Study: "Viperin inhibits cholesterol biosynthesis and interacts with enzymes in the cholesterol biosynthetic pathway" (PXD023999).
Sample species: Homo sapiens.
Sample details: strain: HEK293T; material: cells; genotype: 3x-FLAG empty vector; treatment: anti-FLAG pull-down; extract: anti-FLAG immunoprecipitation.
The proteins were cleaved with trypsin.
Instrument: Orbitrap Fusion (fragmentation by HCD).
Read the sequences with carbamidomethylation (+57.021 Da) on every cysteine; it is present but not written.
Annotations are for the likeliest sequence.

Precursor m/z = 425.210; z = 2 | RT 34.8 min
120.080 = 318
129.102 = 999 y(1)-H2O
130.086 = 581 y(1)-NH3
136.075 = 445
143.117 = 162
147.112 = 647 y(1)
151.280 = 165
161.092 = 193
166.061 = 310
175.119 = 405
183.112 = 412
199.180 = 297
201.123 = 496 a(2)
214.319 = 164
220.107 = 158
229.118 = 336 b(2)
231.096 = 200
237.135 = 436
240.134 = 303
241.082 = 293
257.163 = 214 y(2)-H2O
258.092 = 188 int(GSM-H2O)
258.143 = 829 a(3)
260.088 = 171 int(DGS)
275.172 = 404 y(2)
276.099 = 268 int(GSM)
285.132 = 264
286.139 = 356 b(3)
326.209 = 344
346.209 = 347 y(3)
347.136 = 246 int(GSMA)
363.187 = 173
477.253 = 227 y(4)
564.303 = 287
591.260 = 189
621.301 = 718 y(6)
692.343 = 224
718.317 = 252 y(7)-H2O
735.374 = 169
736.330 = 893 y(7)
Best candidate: LDGSMAQK
P(correct): 99%
Alternatives: nothing close
Chemical formula: C34H60N10O13S; Calculated mass: 848.4062 Da; Cleavages seen: 7 of 7; Protein: Helicase-like transcription factor (HLTF, Q14527); Residues: 881-888; Organism: Homo sapiens; Neutral mass: 848.405 Da